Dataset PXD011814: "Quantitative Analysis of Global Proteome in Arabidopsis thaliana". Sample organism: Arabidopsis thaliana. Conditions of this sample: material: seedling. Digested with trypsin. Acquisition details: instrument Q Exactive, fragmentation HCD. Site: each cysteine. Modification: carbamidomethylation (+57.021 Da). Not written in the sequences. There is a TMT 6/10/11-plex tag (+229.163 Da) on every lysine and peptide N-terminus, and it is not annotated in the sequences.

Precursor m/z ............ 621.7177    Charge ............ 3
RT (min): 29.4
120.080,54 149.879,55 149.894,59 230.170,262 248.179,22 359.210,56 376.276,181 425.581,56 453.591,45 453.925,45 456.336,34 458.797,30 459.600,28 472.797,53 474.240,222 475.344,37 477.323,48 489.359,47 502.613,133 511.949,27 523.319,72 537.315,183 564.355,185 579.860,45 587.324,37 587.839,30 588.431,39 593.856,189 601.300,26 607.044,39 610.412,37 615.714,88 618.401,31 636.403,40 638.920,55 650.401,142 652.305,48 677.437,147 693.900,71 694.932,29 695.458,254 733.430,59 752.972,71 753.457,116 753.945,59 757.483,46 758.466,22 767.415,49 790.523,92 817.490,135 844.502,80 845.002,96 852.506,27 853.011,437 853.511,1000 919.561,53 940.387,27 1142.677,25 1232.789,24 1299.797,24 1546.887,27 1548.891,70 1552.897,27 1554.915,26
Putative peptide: EDIKELLSTK
P(correct): 0.99
Not ruled out: none
Formula: C75[13C]12H150N15[15N]3O25
Precursor error: -1.1 ppm
Backbone bonds with an ion: 9 of 9
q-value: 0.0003
Residues the ladder does not order: none
Identified fragments:
120.080,54(unknown) 149.879,55(unknown) 149.894,59(unknown) 230.170,262(whole tag) 248.179,22(unknown) 359.210,56(b1) 376.276,181(y1) 425.581,56(unknown) 453.591,45(unknown) 453.925,45(unknown) 456.336,34(unknown) 458.797,30(unknown) 459.600,28(unknown) 472.797,53(b4++) 474.240,222(b2) 475.344,37(unknown) 477.323,48(y2) 489.359,47(unknown) 502.613,133(unknown) 511.949,27(unknown) 523.319,72(unknown) 537.315,183(b5++) 564.355,185(y3) 579.860,45(unknown) 587.324,37(b3) 587.839,30(unknown) 588.431,39(unknown) 593.856,189(b6++) 601.300,26(unknown) 607.044,39(unknown) 610.412,37(unknown) 615.714,88(parent-H2O+++) 618.401,31(unknown) 636.403,40(unknown) 638.920,55(y7++) 650.401,142(b7++) 652.305,48(unknown) 677.437,147(y4) 693.900,71(unknown) 694.932,29(unknown) 695.458,254(y8++) 733.430,59(unknown) 752.972,71(y9++) 753.457,116(unknown) 753.945,59(unknown) 757.483,46(unknown) 758.466,22(unknown) 767.415,49(unknown) 790.523,92(y5) 817.490,135(unknown) 844.502,80(unknown) 845.002,96(unknown) 852.506,27(unknown) 853.011,437(unknown) 853.511,1000(unknown) 919.561,53(y6) 940.387,27(unknown) 1142.677,25(unknown) 1232.789,24(unknown) 1299.797,24(b7) 1546.887,27(unknown) 1548.891,70(unknown) 1552.897,27(unknown) 1554.915,26(unknown)